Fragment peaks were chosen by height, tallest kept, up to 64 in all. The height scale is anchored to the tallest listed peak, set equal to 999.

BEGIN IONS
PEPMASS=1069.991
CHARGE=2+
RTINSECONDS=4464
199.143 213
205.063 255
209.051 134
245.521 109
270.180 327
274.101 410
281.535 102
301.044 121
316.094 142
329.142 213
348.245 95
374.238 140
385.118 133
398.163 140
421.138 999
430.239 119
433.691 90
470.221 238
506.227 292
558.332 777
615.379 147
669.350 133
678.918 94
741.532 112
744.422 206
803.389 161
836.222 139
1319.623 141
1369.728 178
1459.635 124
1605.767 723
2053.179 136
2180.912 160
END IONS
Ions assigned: b3 (274.101), y3 (374.238), PGDQ internal (398.163), b4 (421.138), b5-CH4SO (470.221), y5 (615.379), y6 (744.422), y14²⁺ (803.389), y14 (1605.767)
Candidate: SEGM(+15.99)IPGDQFSTEELQNLK
ID confidence: fairly confident
Chemical formula: C90H143N23O35S
Theoretical neutral mass: 2137.9838 Da
Intensity explained: 42%
Backbone bonds with an ion: 6 of 18
Source protein: Small ribosomal subunit protein bS1 (rpsA, A0A0K2G782)
Protein positions: 54-72
Measured neutral mass: 2137.967 Da
Order not fixed by the main ion series: S1-G3, P6-E13, L15-Q16, N17-K19

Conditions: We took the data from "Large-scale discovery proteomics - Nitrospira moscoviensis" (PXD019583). Species sampled: Nitrospira moscoviensis. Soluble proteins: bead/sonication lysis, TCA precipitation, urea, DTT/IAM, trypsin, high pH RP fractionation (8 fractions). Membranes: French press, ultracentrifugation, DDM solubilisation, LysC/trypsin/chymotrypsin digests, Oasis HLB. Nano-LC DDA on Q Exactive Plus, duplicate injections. Digestion protease: trypsin.